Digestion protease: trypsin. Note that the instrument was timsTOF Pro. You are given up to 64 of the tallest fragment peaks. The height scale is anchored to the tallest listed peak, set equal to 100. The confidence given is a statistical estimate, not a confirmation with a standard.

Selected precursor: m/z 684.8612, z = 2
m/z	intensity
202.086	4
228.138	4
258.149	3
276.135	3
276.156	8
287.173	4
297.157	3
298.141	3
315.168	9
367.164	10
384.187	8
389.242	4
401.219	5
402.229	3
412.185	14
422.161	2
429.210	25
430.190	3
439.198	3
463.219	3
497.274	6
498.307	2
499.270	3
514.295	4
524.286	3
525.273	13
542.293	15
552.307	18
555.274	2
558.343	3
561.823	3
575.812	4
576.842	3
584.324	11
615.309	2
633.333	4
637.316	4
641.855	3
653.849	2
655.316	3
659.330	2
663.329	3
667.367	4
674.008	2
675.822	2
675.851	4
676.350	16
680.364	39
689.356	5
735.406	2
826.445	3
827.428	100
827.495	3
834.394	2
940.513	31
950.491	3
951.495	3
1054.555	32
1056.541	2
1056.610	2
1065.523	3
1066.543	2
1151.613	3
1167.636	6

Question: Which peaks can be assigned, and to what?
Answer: 202.086 = b(2), 258.149 = y(2)-H2O, 276.135 = FQ internal, 276.156 = y(2), 287.173 = a(3), 297.157 = b(3)-H2O, 298.141 = b(3)-NH3, 315.168 = b(3), 389.242 = y(3), 412.185 = b(4)-NH3, 429.210 = b(4), 439.198 = FQY internal, 514.295 = a(5), 524.286 = b(5)-H2O, 525.273 = b(5)-NH3, 542.293 = b(5), 552.307 = y(4), 575.812 = y(9)-NH3++, 584.324 = y(9)++, 663.329 = y(5)-NH3, 675.851 = precursor-H2O++, 676.350 = precursor-NH3++, 680.364 = y(5), 689.356 = b(6), 827.428 = y(6), 940.513 = y(7), 1054.555 = y(8), 1167.636 = y(9)

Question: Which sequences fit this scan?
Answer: SNLNIFQYIEK
Chance of being right: 99%